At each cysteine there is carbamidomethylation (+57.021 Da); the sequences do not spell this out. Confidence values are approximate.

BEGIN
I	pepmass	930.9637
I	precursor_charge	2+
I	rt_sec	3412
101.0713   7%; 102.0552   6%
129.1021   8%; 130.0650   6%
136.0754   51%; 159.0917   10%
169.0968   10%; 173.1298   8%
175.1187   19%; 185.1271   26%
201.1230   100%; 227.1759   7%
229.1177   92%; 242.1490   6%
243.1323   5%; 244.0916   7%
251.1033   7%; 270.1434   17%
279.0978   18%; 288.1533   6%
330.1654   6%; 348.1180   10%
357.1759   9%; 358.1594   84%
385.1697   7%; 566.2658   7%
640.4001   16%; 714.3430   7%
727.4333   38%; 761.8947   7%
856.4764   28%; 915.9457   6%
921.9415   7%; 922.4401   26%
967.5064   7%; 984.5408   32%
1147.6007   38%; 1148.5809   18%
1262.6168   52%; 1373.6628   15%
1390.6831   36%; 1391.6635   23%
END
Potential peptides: {"DLEIQDYQESGATLIR(+10.01)": 0.99}
Theoretical neutral mass: 1859.9140 Da | Mass error: -0.6 ppm | Matched intensity: 80% | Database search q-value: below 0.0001 | Protein match: Non-homologous end-joining factor 1 (NHEJ1, Q9H9Q4) | Residues: 161-176 | Organism: Homo sapiens | Measured neutral mass: 1859.913 Da | Order not shown by the fragments: D1-L2, G11-I15
Peak labels: 101.0713 -> immonium Q, 102.0552 -> immonium E, 136.0754 -> immonium Y, 185.1271 -> y1, 201.1230 -> a2, 227.1759 -> int. LI, 229.1177 -> b2, 242.1490 -> int. IQ, 243.1323 -> int. LE, 244.0916 -> int. QD, 251.1033 -> int. DY-CO, 279.0978 -> int. DY, 330.1654 -> a3, 357.1759 -> int. IQD, 358.1594 -> b3, 640.4001 -> y6, 727.4333 -> y7, 856.4764 -> y8, 922.4401 -> prec-NH3^2, 967.5064 -> y9-NH3, 984.5408 -> y9, 1147.6007 -> y10, 1262.6168 -> y11, 1373.6628 -> y12-NH3, 1390.6831 -> y12

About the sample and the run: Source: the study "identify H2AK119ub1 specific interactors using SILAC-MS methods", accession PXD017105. Species sampled: Homo sapiens. The sample: strain: HEK293T; material: nuclear extract pull-down; extract: mononucleosome pull-down, in-gel digest; bait: H2AK119ub1 mononucleosome and unmodified H2A mononucleosome mixed. Protease used: trypsin. Instrument: Q Exactive (fragmentation by HCD).